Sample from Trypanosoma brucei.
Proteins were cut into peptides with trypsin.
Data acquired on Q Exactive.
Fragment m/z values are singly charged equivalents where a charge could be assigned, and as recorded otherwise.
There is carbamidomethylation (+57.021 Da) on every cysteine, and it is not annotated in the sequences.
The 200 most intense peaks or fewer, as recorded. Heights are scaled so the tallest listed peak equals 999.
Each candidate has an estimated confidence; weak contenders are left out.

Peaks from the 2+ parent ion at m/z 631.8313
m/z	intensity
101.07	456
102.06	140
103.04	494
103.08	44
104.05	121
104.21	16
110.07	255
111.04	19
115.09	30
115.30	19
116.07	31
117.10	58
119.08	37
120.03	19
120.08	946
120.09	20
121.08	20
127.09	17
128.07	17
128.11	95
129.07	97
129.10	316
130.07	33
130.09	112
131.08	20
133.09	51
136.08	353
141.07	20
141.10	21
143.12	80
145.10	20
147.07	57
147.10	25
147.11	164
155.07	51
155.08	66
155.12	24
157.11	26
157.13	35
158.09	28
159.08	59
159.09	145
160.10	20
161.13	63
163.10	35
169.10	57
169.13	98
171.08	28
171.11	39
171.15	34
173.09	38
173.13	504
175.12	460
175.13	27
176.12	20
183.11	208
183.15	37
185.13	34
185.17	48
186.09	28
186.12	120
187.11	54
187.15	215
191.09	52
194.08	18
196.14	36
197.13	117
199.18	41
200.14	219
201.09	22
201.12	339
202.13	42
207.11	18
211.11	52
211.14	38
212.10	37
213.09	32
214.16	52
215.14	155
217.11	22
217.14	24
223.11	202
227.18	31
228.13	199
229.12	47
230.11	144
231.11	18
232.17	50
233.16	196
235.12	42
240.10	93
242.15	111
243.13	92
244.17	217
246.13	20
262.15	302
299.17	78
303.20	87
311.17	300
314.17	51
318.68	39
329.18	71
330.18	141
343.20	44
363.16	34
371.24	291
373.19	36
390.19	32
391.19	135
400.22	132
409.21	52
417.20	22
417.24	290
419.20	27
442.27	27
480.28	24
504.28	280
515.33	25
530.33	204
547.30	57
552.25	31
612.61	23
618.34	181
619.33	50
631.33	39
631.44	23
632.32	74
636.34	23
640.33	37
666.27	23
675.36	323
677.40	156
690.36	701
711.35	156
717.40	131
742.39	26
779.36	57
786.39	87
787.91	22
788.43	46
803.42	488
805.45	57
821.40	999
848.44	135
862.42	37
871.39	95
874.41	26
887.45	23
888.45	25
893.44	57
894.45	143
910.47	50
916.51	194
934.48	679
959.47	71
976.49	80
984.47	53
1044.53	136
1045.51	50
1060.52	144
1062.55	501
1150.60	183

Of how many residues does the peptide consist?
Its length is 10 residues.

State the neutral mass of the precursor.
1261.648 Da, found by subtracting 1.00728 from the m/z and multiplying the difference by 2.

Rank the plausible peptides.
VTQLMWIESR - 99%

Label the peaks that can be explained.
- imm Q, 101.07
- imm E, 102.06
- imm M, 104.05
- y1-H2O, 157.11
- y1-NH3, 158.09
- imm W, 159.09
- imm W iso1, 160.10
- a2, 173.13
- y1, 175.12
- y1 iso1, 176.12
- b2-H2O, 183.11
- b2, 201.12
- b2 iso1, 202.13
- y2, 262.15
- b3-H2O, 311.17
- b3, 329.18
- internal TQL, 343.20
- internal QLM, 373.19
- y3, 391.19
- b4, 442.27
- y4, 504.28
- y5, 690.36
- y6, 821.40
- y7, 934.48
- y8-H2O, 1044.53
- y8-NH3, 1045.51
- y8, 1062.55

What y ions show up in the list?
y1, y2, y3, y4, y5, y6, y7 and y8.

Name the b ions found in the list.
b2, b3 and b4.